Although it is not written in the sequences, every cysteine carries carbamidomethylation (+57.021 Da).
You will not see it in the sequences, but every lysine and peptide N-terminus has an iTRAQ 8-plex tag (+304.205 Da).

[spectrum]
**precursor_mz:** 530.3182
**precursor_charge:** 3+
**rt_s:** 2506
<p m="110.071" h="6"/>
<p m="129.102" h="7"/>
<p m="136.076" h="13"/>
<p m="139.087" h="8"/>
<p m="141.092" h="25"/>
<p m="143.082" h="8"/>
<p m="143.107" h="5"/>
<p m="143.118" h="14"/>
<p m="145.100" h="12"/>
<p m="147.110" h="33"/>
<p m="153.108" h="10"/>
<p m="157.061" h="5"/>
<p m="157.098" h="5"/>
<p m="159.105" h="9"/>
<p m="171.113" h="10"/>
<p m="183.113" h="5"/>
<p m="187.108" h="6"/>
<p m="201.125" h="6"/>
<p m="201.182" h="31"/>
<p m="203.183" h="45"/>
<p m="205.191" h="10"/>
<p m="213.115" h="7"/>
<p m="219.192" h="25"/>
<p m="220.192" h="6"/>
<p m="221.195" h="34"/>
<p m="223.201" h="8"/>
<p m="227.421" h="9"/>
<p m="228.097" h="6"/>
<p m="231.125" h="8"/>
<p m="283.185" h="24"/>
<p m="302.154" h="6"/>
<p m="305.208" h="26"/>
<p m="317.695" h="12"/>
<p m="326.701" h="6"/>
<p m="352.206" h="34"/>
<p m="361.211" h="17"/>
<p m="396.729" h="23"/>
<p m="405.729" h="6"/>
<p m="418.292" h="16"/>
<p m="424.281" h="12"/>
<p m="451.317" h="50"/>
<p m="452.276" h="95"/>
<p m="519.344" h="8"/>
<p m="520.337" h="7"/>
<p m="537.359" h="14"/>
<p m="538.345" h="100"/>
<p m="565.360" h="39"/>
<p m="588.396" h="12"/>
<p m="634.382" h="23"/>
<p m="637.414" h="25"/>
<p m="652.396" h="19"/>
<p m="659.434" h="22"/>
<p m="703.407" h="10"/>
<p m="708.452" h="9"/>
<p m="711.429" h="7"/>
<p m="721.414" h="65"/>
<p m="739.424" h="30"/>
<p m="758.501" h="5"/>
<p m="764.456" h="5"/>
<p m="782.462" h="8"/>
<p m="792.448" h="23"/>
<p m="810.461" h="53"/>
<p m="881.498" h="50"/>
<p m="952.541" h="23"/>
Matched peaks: 143.08 internal-AA, 143.12 internal-AV-CO, 171.11 internal-AV, 187.11 internal-VS, 305.21 tag ion, 424.28 a_1, 451.32 y_1, 452.28 b_1, 520.34 y_2-H2O, 537.36 a_2, 538.35 y_2, 565.36 b_2, 634.38 b_3-H2O, 637.41 y_3, 652.40 b_3, 708.45 y_4, 711.43 a_4, 721.41 b_4-H2O, 739.42 b_4, 782.46 a_5, 792.45 b_5-H2O, 810.46 b_5, 881.50 b_6, 952.54 b_7
ID: FLSSAAAVSK
Est. probability: 99%
Monoisotopic mass: 1587.9446 Da | Error: -7.4 ppm | Intensity explained: 57% | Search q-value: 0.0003 | Neutral mass: 1587.933 Da

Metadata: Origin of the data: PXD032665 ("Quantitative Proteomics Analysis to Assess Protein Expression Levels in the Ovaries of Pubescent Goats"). Origin (species): Capra hircus. The sample: strain: Anhui white goat; material: ovary; itraq mix: prepubertal and pubertal ovaries. Digestion enzyme: trypsin. What were the spectra measured on? Q Exactive HF.